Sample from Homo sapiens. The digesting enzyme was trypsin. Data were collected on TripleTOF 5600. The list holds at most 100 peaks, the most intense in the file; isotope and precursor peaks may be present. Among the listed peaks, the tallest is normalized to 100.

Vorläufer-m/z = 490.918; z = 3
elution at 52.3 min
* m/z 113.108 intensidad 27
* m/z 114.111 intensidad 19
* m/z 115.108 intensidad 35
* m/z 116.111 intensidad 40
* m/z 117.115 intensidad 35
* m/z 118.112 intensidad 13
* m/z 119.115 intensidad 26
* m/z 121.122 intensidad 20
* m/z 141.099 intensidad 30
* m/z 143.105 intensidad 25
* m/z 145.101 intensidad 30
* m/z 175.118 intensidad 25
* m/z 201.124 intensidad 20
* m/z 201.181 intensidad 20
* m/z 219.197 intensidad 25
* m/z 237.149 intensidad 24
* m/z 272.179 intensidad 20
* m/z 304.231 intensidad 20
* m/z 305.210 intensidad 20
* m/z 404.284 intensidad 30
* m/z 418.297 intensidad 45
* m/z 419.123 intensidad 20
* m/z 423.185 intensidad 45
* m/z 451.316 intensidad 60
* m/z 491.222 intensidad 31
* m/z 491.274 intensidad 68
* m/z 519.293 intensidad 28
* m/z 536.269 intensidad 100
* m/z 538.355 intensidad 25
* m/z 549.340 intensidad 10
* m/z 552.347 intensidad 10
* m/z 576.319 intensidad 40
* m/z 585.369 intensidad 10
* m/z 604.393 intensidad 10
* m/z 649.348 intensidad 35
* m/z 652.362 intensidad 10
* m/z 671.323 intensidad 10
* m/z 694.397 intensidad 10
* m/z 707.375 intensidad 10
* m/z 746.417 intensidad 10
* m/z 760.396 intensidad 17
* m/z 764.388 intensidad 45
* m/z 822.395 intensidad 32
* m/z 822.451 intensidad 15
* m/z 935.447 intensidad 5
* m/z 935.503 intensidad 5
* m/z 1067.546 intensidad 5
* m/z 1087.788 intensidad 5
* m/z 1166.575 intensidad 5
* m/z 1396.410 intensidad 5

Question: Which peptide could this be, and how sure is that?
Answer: [iTRAQ8plex]-VDGMDILC[Methylthio]VR (0.99)

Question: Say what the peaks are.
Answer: 113.108 tag reporter, 114.111 tag reporter, 115.108 tag reporter, 116.111 tag reporter, 117.115 tag reporter, 118.112 tag reporter, 119.115 tag reporter, 121.122 tag reporter, 175.118 y1, 404.284 b1, 419.123 int DGMD, 423.185 y3, 536.269 y4, 576.319 b3, 649.348 y5, 707.375 b4, 764.388 y6, 822.395 b5

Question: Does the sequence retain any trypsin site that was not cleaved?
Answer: There are none.

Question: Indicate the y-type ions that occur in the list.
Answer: y1, y3, y4, y5 and y6.

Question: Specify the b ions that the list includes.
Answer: b1, b3, b4 and b5.

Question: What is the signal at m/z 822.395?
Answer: The ion at m/z 822.395 is b5, corresponding to the first 5 residues (VDGMD), charge 1+.